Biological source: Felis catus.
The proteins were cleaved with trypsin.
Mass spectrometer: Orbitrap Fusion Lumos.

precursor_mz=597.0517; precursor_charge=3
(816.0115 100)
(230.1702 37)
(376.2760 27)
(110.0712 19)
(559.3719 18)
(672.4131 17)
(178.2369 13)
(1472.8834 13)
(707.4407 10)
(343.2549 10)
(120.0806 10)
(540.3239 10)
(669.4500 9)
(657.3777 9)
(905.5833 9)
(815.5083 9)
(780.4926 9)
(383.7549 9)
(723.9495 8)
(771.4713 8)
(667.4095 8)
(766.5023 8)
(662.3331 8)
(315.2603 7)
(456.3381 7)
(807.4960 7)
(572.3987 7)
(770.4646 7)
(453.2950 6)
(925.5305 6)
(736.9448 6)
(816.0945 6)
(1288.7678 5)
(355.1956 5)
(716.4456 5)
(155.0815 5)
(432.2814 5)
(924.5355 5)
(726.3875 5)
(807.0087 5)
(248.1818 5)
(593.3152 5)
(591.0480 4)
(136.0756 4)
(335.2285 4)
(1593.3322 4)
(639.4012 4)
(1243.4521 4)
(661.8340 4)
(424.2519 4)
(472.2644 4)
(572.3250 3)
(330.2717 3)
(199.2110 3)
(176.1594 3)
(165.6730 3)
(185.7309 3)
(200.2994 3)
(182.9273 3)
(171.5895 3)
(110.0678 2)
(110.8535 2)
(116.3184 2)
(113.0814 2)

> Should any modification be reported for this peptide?
Yes, the peptide has a TMT 6/10/11-plex tag on the N-terminus, a TMT 6/10/11-plex tag on K8 and a TMT 6/10/11-plex tag on K10.

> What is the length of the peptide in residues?
Its length is 10 residues.

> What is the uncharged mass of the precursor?
1788.133 Da, i.e. (m/z − 1.00728) × 3.

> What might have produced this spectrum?
[+229.1629]-LLTDVIGK[+229.1629]DK[+229.1629]
Confidence in the match: 0.99

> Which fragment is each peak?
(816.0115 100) unassigned
(230.1702 37) tag ion
(376.2760 27) y1
(110.0712 19) unassigned
(559.3719 18) y6 2+
(672.4131 17) b4
(178.2369 13) unassigned
(1472.8834 13) unassigned
(707.4407 10) b9 2+
(343.2549 10) b1
(120.0806 10) unassigned
(540.3239 10) unassigned
(669.4500 9) unassigned
(657.3777 9) unassigned
(905.5833 9) y4
(815.5083 9) unassigned
(780.4926 9) unassigned
(383.7549 9) unassigned
(723.9495 8) y9 2+
(771.4713 8) unassigned
(667.4095 8) y8 2+
(766.5023 8) unassigned
(662.3331 8) unassigned
(315.2603 7) a1
(456.3381 7) b2
(807.4960 7) unassigned
(572.3987 7) unassigned
(770.4646 7) unassigned
(453.2950 6) y4 2+
(925.5305 6) unassigned
(736.9448 6) unassigned
(816.0945 6) unassigned
(1288.7678 5) unassigned
(355.1956 5) unassigned
(716.4456 5) unassigned
(155.0815 5) unassigned
(432.2814 5) unassigned
(924.5355 5) unassigned
(726.3875 5) unassigned
(807.0087 5) unassigned
(248.1818 5) unassigned
(593.3152 5) unassigned
(591.0480 4) precursor-H2O 3+
(136.0756 4) unassigned
(335.2285 4) unassigned
(1593.3322 4) unassigned
(639.4012 4) unassigned
(1243.4521 4) unassigned
(661.8340 4) unassigned
(424.2519 4) unassigned
(472.2644 4) unassigned
(572.3250 3) unassigned
(330.2717 3) unassigned
(199.2110 3) unassigned
(176.1594 3) unassigned
(165.6730 3) unassigned
(185.7309 3) unassigned
(200.2994 3) unassigned
(182.9273 3) unassigned
(171.5895 3) unassigned
(110.0678 2) unassigned
(110.8535 2) unassigned
(116.3184 2) unassigned
(113.0814 2) unassigned

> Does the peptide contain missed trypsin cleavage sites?
missed=1; after K8.

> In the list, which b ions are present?
b1, b2, b4 and b9.